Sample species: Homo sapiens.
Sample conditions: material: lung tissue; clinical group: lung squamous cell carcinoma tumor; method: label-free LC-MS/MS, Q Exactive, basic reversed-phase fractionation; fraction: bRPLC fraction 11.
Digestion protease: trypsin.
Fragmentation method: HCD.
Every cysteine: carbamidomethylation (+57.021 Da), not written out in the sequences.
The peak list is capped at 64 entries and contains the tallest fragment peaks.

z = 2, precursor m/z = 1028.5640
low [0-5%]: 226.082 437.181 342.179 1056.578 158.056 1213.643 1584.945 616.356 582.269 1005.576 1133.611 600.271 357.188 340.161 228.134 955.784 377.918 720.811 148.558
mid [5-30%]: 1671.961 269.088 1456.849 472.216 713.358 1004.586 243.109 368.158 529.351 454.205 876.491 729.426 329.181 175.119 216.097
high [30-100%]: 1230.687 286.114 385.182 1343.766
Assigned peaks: 158.056: b1, 175.119: y1, 216.097: internal-SQ, 228.134: internal-QV, 269.088: b2-NH3, 286.114: b2, 329.181: internal-SQL, 357.188: a3, 368.158: b3-NH3, 385.182: b3, 454.205: b4-H2O, 472.216: b4, 529.351: y4, 582.269: b5-H2O, 600.271: b5, 713.358: b6, 729.426: y6, 876.491: y7, 1004.586: y8, 1213.643: y10-NH3, 1230.687: y10, 1343.766: y11, 1456.849: y12, 1671.961: y14
Possible identities:
  [+43.0058]-NQVSQLLPEKFAEQLIR, probability 99%
Precursor mass error: +1.0 ppm
Share of listed intensity explained: 88%
Backbone bonds with an ion: 12 of 16
Species: Homo sapiens
Stretches of unproven order: P8-E9, A12-E13, Q14-I16